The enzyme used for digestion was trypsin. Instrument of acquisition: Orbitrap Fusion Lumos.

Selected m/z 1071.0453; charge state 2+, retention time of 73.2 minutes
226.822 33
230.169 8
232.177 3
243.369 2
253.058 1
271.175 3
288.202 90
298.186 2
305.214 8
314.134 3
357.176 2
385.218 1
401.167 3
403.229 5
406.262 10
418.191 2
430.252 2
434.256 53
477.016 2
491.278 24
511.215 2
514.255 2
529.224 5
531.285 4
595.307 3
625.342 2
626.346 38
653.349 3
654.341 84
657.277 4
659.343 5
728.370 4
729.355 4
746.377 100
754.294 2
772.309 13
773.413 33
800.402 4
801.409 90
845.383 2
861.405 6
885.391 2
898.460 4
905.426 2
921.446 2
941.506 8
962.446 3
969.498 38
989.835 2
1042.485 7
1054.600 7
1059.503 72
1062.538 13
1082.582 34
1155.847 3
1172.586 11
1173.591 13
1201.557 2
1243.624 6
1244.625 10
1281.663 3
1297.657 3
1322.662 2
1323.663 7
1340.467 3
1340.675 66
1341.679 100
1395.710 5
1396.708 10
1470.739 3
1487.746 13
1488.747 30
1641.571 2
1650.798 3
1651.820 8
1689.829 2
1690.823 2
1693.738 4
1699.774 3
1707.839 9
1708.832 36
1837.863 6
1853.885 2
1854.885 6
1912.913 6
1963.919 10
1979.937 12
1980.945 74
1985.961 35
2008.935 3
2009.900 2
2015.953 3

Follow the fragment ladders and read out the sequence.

The uncharged mass of the precursor at m/z 1071.0453 (2+) is 2140.076 Da.

y-ion series, C-terminus onward, starting at 19.018 (water plus a proton):
y2 288.202: +269.184 = a gap (could be L/I + R, in either order)
y3 403.229: +115.027 = D
y4 531.285: +128.056 = Q
y5 659.343: +128.058 = Q
y6 746.377: +87.034 = S
y7 861.405: +115.028 = D
y8 962.446: +101.041 = T
y9 1059.503: +97.057 = P
y10 1172.586: +113.083 = L/I
y11 1243.624: +71.038 = A
y12 1340.675: +97.051 = P
y13 1487.746: +147.071 = F
y14 1650.798: +163.052 = Y
y15 1707.839: +57.041 = G
The whole peptide (MH+) lies 433.24 above the last y ion, matching E with the terminal +304.21

b series, read from the N-terminus, beginning at a proton (1.007):
b1 434.256: +433.249 = E with the terminal +304.21
b2 491.278: +57.022 = G
b3 654.341: +163.063 = Y
b4 801.409: +147.068 = F
b5 898.460: +97.051 = P
b6 969.498: +71.038 = A
b7 1082.582: +113.084 = L/I
b 1395.710: +313.128 = a gap (residues unknown)
b 1853.885: +458.175 = a gap (residues unknown)
(MH+ - H2O) less the final b ion: 269.19 = a gap (could be L/I + R, in either order)

These singly charged ions give only part of the sequence: (tmtpro)-EGYFPALPTDSQQD<269.184>. L = Leu or Ile.

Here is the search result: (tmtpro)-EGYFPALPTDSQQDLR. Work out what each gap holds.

269.184 Da is LR, whose residues add up to 269.185.
Its calculated mass is 2140.076 Da, and the precursor gives 2140.076.

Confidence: 99%
Interpreted peaks: 271.175 y2-NH3; 288.202 y2; 305.214 intact tag; 314.134 internal-PTD; 357.176 internal-QDL; 385.218 y3-H2O; 401.167 internal-PTDS; 403.229 y3; 406.262 a1; 434.256 b1; 491.278 b2; 514.255 y4-NH3; 529.224 internal-PTDSQ; 531.285 y4; 595.307 internal-PALPTD; 626.346 a3; 654.341 b3; 659.343 y5; 728.370 y6-H2O; 729.355 y6-NH3; 746.377 y6; 773.413 a4; 801.409 b4; 861.405 y7; 898.460 b5; 941.506 a6; 962.446 y8; 969.498 b6; 1042.485 y9-NH3; 1059.503 y9; 1062.538 parent-NH3++; 1082.582 b7; 1172.586 y10; 1173.591 y10 13C; 1243.624 y11; 1322.662 y12-H2O; 1340.675 y12; 1341.679 y12 13C; 1395.710 b10; 1487.746 y13; 1650.798 y14; 1689.829 y15-H2O; 1690.823 y15-H2O 13C; 1707.839 y15; 1853.885 b14